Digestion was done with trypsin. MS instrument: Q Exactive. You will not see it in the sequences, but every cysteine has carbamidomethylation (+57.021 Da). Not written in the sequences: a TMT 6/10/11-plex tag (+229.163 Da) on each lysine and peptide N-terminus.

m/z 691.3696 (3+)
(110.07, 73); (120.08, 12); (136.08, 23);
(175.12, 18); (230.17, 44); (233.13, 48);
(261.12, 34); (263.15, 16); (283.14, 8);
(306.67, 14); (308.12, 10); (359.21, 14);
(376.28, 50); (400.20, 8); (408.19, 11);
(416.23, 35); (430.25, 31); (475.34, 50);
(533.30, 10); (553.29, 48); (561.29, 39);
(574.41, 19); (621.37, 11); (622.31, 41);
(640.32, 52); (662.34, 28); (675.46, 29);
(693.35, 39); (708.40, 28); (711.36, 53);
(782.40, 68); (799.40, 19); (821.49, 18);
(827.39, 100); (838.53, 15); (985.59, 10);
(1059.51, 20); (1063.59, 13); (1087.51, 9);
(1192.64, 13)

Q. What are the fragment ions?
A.
y1 +K 376.28
y2 +V 475.34
y3 +V 574.41
y4 +T 675.46
y5 +Y 838.53
y6 +F 985.59
b1 +E 359.21
b2 +A 430.25
b3 +M 561.29
b5 +EH 827.39
b7 +PY 1087.51
y5-NH3 821.49
a3 533.30
a5 799.40
a7 1059.51
PY-CO internal 233.13
PY internal 261.12
PYF internal 408.19
H immonium 110.07
F immonium 120.08
Y immonium 136.08
tag ion 230.17

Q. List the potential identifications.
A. EAMEHPYFYTVVK
Confidence in the match: high

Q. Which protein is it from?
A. Casein kinase II subunit alpha (CSNK2A1, P68400), residues 317 to 329; it is shared, with other genes numbering 1.